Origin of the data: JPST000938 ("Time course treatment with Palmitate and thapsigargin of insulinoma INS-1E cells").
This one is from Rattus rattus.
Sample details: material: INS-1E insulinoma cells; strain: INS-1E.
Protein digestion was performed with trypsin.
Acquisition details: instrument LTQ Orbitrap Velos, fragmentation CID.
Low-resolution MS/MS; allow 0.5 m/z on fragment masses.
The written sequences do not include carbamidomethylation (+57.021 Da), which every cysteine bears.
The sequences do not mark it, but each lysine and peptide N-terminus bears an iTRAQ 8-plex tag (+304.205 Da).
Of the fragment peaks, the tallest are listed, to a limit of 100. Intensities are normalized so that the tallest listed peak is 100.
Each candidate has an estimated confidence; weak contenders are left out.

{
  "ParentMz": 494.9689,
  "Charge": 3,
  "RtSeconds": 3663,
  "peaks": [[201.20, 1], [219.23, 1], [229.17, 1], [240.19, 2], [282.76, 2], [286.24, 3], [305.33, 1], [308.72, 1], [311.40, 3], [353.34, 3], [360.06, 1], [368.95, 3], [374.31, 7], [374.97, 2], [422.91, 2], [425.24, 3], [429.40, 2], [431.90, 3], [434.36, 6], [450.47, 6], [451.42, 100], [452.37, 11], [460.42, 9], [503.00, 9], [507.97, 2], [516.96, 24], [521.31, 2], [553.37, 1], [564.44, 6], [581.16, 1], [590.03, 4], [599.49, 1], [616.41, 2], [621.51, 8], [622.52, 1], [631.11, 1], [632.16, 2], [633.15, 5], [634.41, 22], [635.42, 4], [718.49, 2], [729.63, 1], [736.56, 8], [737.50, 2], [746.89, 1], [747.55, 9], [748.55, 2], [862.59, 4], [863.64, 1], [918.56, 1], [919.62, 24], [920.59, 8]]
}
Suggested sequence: ESLIDGIK, probability 50%; or ESILDGLK, probability 50%
Observed mass: 1481.885 Da
Identified fragments (top candidate): 282.76 (y2(2+)), 311.40 (y3(2+)), 368.95 (y4(2+)), 374.31 (b4(2+)), 425.24 (y5(2+)), 431.90 (b5(2+)), 434.36 (b1), 451.42 (y1), 452.37 (y1 isotope), 460.42 (b6(2+)), 564.44 (y2), 621.51 (y3), 622.52 (y3 isotope), 634.41 (b3), 635.42 (b3 isotope), 736.56 (y4), 737.50 (y4 isotope), 747.55 (b4), 748.55 (b4 isotope), 862.59 (b5), 863.64 (b5 isotope), 919.62 (b6), 920.59 (b6 isotope)